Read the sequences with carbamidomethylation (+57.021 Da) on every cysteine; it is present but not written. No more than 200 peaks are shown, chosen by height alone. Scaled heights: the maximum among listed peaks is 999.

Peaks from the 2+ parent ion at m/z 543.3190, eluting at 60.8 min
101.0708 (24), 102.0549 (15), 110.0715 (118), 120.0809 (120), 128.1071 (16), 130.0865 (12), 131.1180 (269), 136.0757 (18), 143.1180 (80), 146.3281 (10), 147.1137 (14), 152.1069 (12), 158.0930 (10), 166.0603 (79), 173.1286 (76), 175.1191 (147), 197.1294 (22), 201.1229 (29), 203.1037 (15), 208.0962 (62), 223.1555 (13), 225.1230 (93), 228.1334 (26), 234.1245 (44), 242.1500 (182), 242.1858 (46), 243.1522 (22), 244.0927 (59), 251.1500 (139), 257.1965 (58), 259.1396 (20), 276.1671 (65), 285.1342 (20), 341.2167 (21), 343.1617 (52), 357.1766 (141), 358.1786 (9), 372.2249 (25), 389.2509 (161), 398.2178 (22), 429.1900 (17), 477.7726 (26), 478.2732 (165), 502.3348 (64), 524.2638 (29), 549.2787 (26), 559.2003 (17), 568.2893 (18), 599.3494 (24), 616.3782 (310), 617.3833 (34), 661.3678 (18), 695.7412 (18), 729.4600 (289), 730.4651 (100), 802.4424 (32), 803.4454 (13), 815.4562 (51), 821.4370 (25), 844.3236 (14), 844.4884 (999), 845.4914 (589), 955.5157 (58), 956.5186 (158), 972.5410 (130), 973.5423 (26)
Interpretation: LQDINILTR
Assignment confidence: 99%
Error: -0.6 ppm | Share of listed intensity explained: 66% | Bonds covered: 8 of 8 | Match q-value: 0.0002 | From protein: ABC transporter domain-containing protein (Dmel\CG1801, Q9VRG5) | Precursor neutral mass: 1084.623 Da
Ion assignments: y7 844.4884; y7 isotope 845.4914; y5 616.3782; y6 729.4600; b2 242.1500; y3 389.2509; y1 175.1191; b3 357.1766; y8 972.5410; y6 isotope 730.4651; b2-NH3 225.1230; y2 276.1671; y4 502.3348; internal QD 244.0927; y8-NH3 955.5157; internal DIN 343.1617; y5 isotope 617.3833; y8 isotope 973.5423; internal IN 228.1334; y8-H2O++ 477.7726; y3-NH3 372.2249; y5-NH3 599.3494; immonium Q 101.0708; b2 isotope 243.1522; internal INI 341.2167; y2-NH3 259.1396; y1-NH3 158.0930; b3 isotope 358.1786

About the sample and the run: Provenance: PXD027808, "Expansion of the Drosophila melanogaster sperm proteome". Species of origin: Drosophila melanogaster. Recorded for this sample: strain: w1118; material: sperm from seminal vesicles; time: 7 days old; medium: cornmeal medium. Enzymatic digestion was performed using trypsin. Measurements were performed with Q Exactive as the instrument.